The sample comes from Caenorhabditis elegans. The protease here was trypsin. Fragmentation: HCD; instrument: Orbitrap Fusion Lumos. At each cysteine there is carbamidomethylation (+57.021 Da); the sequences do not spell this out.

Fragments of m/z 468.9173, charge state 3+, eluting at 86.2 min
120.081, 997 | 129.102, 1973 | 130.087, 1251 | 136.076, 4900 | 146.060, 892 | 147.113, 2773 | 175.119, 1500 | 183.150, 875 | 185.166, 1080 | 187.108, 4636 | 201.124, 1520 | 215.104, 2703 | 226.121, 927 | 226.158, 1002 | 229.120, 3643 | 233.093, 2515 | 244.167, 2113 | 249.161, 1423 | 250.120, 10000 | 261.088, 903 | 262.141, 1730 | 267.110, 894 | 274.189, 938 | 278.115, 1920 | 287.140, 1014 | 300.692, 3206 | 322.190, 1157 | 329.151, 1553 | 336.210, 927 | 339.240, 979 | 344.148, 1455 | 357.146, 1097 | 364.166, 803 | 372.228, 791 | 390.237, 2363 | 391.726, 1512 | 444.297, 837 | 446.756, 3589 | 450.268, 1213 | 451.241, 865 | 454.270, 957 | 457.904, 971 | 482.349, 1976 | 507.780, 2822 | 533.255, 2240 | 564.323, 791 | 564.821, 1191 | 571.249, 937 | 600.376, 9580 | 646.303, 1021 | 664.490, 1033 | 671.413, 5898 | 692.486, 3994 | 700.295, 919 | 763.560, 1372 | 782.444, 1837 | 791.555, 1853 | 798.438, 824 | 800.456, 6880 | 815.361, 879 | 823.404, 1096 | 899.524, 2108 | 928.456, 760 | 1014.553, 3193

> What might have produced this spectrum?
NYIDVEAPIKDK
Reliability: secure, 99%

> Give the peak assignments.
147.113 [y1 +K], 262.141 [y2 +D], 390.237 [y3 +K], 600.376 [y5 +PI], 300.692 [y5^2+], 671.413 [y6 +A], 336.210 [y6^2+], 800.456 [y7 +E], 899.524 [y8 +V], 450.268 [y8^2+], 1014.553 [y9 +D], 507.780 [y9^2+], 564.323 [y10^2+ +I], 278.115 [b2 +NY], 129.102 [y1-H2O], 130.087 [y1-NH3], 372.228 [y3-H2O], 187.108 [y3-NH3^2+], 782.444 [y7-H2O], 391.726 [y7-H2O^2+], 261.088 [b2-NH3], 250.120 [a2], 201.124 [internal ID-CO], 215.104 [internal DV], 229.120 [internal ID], 339.240 [internal PIK], 344.148 [internal DVE], 454.270 [internal PIKD], 136.076 [immonium Y]

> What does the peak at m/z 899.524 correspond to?
m/z 899.524 represents y8, namely the last 8 residues (VEAPIKDK), charge 1+.

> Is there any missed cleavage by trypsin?
1, after K10.

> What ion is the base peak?
m/z 250.120 is identified as a2, representing the first 2 residues (NY), charge 1+, minus CO.

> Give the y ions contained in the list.
y1, y2, y3, y5, y6, y7, y8, y9 and y10.